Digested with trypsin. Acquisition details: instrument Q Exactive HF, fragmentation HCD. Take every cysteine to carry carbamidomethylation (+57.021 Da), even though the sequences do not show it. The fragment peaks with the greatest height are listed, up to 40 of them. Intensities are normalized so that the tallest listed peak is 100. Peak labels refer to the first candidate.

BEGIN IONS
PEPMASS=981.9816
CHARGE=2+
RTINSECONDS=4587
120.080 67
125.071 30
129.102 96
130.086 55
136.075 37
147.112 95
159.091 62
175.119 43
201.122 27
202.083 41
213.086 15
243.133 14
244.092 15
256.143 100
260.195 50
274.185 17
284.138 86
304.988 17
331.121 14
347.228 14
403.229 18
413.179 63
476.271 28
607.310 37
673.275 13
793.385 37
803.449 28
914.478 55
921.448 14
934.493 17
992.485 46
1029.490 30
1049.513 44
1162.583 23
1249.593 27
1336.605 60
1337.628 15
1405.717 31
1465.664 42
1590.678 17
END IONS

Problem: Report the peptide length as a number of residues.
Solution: Length: 17 residues.

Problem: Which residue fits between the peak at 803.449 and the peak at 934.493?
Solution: Taking the difference yields 131.044, in agreement with methionine (M), residue mass 131.040.

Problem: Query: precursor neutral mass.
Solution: 1961.949 Da, obtained as 2 × (m/z − 1.00728).

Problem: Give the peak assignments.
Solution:
* 147.112 = y1 +K
* 260.195 = y2 +I
* 803.449 = y7
* 934.493 = y8 +M
* 1049.513 = y9 +D
* 1162.583 = y10 +I
* 1405.717 = y12 +DK
* 202.083 = b2 +SN
* 331.121 = b3 +E
* 673.275 = b6 +NLD
* 1029.490 = b9 +KID
* 1590.678 = b14
* 129.102 = y1-H2O
* 130.086 = y1-NH3

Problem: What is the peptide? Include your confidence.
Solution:
* SNENLDKIDMSLDDIIK (prob. 0.99)
Apparently also in the isolation window: VDPWESEQAQWMETVK (2+, m/z 981.94): y3 347.228, y4 476.271, y5 607.310, y6 793.385, y7 921.448, y8 992.485, y11 1336.605, y12 1465.664